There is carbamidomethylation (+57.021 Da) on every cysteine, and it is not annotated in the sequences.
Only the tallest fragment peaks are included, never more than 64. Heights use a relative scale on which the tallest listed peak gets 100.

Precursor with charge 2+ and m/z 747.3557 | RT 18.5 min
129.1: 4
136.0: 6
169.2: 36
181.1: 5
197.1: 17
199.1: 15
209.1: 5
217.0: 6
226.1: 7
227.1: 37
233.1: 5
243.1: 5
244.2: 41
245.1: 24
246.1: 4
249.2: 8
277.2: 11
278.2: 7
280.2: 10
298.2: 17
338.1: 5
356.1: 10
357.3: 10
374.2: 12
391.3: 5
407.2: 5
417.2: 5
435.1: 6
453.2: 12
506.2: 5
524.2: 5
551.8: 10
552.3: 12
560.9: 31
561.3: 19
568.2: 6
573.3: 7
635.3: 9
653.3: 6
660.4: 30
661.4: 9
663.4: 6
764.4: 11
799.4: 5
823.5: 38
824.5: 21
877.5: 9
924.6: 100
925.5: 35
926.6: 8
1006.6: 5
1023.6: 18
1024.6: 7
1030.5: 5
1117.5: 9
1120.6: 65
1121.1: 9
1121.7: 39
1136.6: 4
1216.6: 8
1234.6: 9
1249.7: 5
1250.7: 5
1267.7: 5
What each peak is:
- 244.2: y2
- 357.3: y3
- 573.3: y5
- 660.4: y6
- 823.5: y7
- 924.6: y8
- 1023.6: y9
- 1120.6: y10
- 560.9: y10²⁺
- 1249.7: y11
- 245.1: b2
- 374.2: b3
- 1250.7: b11
- 129.1: y1-H2O
- 226.1: y2-H2O
- 1006.6: y9-NH3
- 551.8: y10-H2O²⁺
- 227.1: b2-H2O
- 356.1: b3-H2O
- 453.2: b4-H2O
- 552.3: b5-H2O
- 653.3: b6-H2O
- 217.0: a2
- 136.0: Imm-Y
- 661.4: y6 iso1
- 824.5: y7 iso1
- 925.5: y8 iso1
- 1024.6: y9 iso1
Proposed sequence: EDEPVTYSSELPK (99%)
Molecular formula: C65H100N14O26 | Monoisotopic mass: 1492.6933 Da | Error: +2.4 ppm | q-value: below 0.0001 | Measured neutral mass: 1492.697 Da

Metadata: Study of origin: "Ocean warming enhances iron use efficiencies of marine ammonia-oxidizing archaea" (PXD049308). The sample was sourced from Nitrosopumilus maritimus SCM1. Sample conditions: strain: SCM1; material: whole cells; medium: trace metal clean medium with 1 mM ammonia. Enzymatic digestion was performed using trypsin. Note that the instrument was Orbitrap Fusion. The fragment scans are low resolution (about ±0.5 m/z).